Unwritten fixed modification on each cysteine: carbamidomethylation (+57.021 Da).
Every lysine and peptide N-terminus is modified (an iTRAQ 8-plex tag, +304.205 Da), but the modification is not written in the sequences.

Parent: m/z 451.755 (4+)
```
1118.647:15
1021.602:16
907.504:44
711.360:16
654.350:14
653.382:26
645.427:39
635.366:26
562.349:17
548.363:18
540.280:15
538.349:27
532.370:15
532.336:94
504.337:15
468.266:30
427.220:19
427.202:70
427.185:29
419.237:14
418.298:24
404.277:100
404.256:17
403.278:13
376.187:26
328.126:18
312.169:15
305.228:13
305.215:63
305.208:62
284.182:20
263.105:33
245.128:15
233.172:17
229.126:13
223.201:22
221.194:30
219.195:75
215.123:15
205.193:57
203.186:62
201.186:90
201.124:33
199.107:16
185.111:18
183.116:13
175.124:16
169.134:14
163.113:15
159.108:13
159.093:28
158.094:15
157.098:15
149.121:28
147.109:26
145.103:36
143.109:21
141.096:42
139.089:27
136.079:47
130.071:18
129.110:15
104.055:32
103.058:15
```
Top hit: VQIFDLMDSK (prob. 99%)
PTMs: only the fixed ones
Molecular formula: C67[13C]14H134N18[15N]2O23S
Organism: Felis catus
Observed mass: 1802.991 Da
Assignments: {"b1": 404.277, "b2": 532.336, "b5": 907.504, "b3": 645.427, "imm M": 104.055, "y2": 538.349, "y3-H2O": 635.366, "int IFD": 376.187, "y3": 653.382, "a2": 504.337}

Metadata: The sample analysed here came from Felis catus. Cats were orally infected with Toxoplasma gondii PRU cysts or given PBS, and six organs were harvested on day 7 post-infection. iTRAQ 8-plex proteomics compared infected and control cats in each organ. Conditions of this sample: time: 7 days post-infection. The digestion used trypsin. The experiment used TripleTOF 5600 as its mass spectrometer.